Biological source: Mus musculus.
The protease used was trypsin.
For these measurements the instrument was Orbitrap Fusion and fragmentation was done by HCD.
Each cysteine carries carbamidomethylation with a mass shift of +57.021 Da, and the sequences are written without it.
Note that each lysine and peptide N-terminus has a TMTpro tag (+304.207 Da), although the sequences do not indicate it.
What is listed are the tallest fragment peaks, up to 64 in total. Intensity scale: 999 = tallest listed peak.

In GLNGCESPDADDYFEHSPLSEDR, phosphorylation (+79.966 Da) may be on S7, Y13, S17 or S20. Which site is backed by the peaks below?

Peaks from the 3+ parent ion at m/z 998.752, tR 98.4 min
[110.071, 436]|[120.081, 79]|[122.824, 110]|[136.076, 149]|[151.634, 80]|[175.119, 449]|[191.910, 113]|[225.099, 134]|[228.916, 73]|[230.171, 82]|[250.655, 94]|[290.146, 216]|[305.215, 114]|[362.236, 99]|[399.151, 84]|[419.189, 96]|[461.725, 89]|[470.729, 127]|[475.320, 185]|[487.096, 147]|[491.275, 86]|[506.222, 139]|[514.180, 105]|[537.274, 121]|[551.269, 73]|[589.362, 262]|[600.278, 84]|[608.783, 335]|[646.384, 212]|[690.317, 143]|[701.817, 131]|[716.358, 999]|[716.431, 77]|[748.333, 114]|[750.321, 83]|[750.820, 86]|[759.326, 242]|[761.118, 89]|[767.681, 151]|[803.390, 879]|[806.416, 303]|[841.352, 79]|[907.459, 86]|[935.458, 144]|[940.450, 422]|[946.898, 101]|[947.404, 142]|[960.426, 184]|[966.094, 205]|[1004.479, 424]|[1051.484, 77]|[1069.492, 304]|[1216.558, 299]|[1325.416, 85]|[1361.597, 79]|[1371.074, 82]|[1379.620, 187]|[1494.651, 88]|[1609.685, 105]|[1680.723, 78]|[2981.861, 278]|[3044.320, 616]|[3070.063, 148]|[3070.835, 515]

The observation of y(11)(2+) at 690.317, y(11) at 1379.620 and y(13) at 1609.685 is consistent with S7 and inconsistent with Y13. Fits S7, not S17: y(10)(2+) at 608.783, y(7) at 803.390 and y(8) at 940.450. Localization to S7 is in line with y(6) at 716.358, y(7) at 803.390 and y(8) at 940.450; localization to S20 is not. Localized to S7: GLNGCES(+79.97)PDADDYFEHSPLSEDR.

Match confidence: 99%
Ions assigned: 110.071 is imm. H, 120.081 is imm. F, 136.076 is imm. Y, 175.119 is y(1), 225.099 is internal-HS, 290.146 is y(2), 305.215 is intact tag, 362.236 is b(1), 399.151 is internal-PDAD, 419.189 is y(3), 461.725 is y(8)-18(2+), 470.729 is y(8)(2+), 475.320 is b(2), 506.222 is y(4), 514.180 is internal-PDADD, 589.362 is b(3), 608.783 is y(10)(2+), 646.384 is b(4), 690.317 is y(11)(2+), 716.358 is y(6), 803.390 is y(7), 806.416 is b(5), 907.459 is a(6), 935.458 is b(6), 940.450 is y(8), 946.898 is y(16)(2+), 947.404 is y(16)(2+)+i, 966.094 is p-98(3+), 1004.479 is b(7)-98, 1051.484 is y(9)-18, 1069.492 is y(9), 1216.558 is y(10), 1379.620 is y(11), 1494.651 is y(12), 1609.685 is y(13), 1680.723 is y(14)